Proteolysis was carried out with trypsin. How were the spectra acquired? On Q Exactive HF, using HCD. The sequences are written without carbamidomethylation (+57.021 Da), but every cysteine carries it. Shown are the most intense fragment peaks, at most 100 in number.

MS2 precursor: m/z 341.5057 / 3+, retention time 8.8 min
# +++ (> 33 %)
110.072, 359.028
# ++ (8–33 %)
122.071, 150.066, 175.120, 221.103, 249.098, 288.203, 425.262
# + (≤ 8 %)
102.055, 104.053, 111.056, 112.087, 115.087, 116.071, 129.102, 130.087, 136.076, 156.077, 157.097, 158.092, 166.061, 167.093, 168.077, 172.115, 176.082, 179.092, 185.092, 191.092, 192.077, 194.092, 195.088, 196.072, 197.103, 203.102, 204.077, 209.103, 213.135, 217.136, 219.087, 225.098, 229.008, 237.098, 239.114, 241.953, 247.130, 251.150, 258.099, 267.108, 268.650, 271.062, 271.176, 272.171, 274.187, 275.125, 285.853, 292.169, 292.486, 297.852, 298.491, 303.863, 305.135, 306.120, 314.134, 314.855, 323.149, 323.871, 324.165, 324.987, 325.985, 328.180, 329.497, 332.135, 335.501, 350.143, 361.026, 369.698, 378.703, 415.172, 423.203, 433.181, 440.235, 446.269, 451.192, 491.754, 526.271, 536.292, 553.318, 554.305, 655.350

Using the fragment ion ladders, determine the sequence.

Precursor m/z 341.5057, charge 3+, neutral mass 1021.495 Da.

Take water plus a proton (19.018) as the start and read the y series from the C-terminus:
y1 175.120: +156.102 = R
y2 288.203: +113.083 = L/I
y3 425.262: +137.059 = H
y4 554.305: +129.043 = E
y5 655.350: +101.045 = T
Remainder from the last y ion to MH+: 367.15 = residues left unassigned

The steps fix {367.15}TEHLR, where a mass stands for residues that they leave open. Mass does not tell L from I, so L stands for either.

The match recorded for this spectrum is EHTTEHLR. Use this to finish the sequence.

EHT weighs 367.149, for the gap of 367.15.
Total: 1021.494 Da calculated, 1021.495 Da from the precursor.

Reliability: 0.99
Peak identities:
102.055 → a1
110.072 → Imm-H
112.087 → Imm-R-NH3
158.092 → y1-NH3
175.120 → y1
213.135 → y3^2
239.114 → a2
249.098 → b2-H2O
267.108 → b2
268.650 → y4-H2O^2
271.176 → y2-NH3
288.203 → y2
298.491 → y7^3
328.180 → y5^2
335.501 → prec-H2O^3
350.143 → b3-H2O
369.698 → y6-H2O^2
378.703 → y6^2
425.262 → y3
451.192 → b4-H2O
536.292 → y4-H2O
554.305 → y4
655.350 → y5